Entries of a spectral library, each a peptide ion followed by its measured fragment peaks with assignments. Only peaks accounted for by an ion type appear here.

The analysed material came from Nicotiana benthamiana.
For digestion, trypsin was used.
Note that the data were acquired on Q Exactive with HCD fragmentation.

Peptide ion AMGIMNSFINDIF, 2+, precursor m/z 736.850
(166.086 7612) = y1
(175.089 3574) = a2
(203.084 3564) = b2
(260.106 9999) = b3
(279.169 2495) = y2
(333.122 1416) = int(MNS)
(343.160 7299) = int(IND)
(345.193 4489) = a4
(349.149 2369) = int(NSF)
(359.175 1169) = int(IMN)
(373.189 4338) = b4
(462.236 1759) = int(NSFI)
(490.227 1760) = y4-H2O
(504.227 1188) = b5
(618.267 1299) = b6
(688.278 1715) = b7-NH3
(705.304 2856) = b7
(834.367 3015) = b8-H2O
(835.345 4389) = b8-NH3
(838.389 1479) = y7-NH3
(852.366 3589) = b8
(947.451 1159) = b9-H2O
(948.429 2064) = b9-NH3
(965.462 2705) = b9
(1177.506 1462) = b11-NH3
(1194.523 4660) = b11
Reliability: 0.99

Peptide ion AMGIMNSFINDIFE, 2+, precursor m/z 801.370
(175.090 588) = a2
(201.123 662) = int(DI-CO)
(203.084 994) = b2
(228.134 482) = int(IN)
(229.117 468) = int(DI)
(230.076 1010) = int(ND)
(233.164 514) = int(FI-CO)
(235.107 525) = int(SF)
(260.107 1306) = b3
(261.159 879) = int(FI)
(277.118 481) = y2-H2O
(295.128 9999) = y2
(343.161 2251) = int(IND)
(345.197 1110) = a4
(349.150 886) = int(NSF)
(373.188 985) = b4
(462.234 476) = int(NSFI)
(490.229 765) = int(FIND)
(618.269 587) = b6
(688.282 573) = b7-NH3
(705.305 848) = b7
(750.363 399) = y6
(834.366 683) = b8-H2O
(835.340 1160) = b8-NH3
(948.423 586) = b9-NH3
(965.458 851) = b9
(1176.530 540) = b11-H2O
(1177.497 574) = b11-NH3
(1194.531 2184) = b11
Reliability: 0.99

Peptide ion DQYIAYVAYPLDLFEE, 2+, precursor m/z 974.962
(171.113 1106) = int(VA)
(183.149 1888) = int(PL-CO)
(201.123 1254) = int(LD-CO)
(211.144 1520) = int(PL)
(227.065 961) = b2-NH3
(229.118 869) = int(LD)
(233.164 793) = int(LF-CO)
(244.092 9564) = b2
(249.123 1119) = int(FE-CO)
(259.092 6318) = y2-H2O
(261.159 1012) = int(LF)
(277.116 3093) = int(FE)
(292.130 760) = int(QY)
(326.170 9999) = int(PLD)
(334.176 1455) = int(AYV)
(348.192 1260) = int(YIA)
(376.186 782) = int(DLF)
(405.211 1775) = int(QYI)
(407.155 8544) = b3
(424.168 1153) = y3
(439.253 5600) = int(PLDL)
(489.231 1205) = int(YPLD)
(520.240 2905) = b4
(591.277 2873) = b5
(715.368 3630) = int(PLDLFE)
(737.320 995) = b6-NH3
(754.342 2350) = b6
(844.408 1056) = y7-H2O
(853.406 2138) = b7
(862.419 7782) = y7
(924.441 2196) = b8
(1025.478 3537) = y8
(1087.499 966) = b9
Reliability: 0.99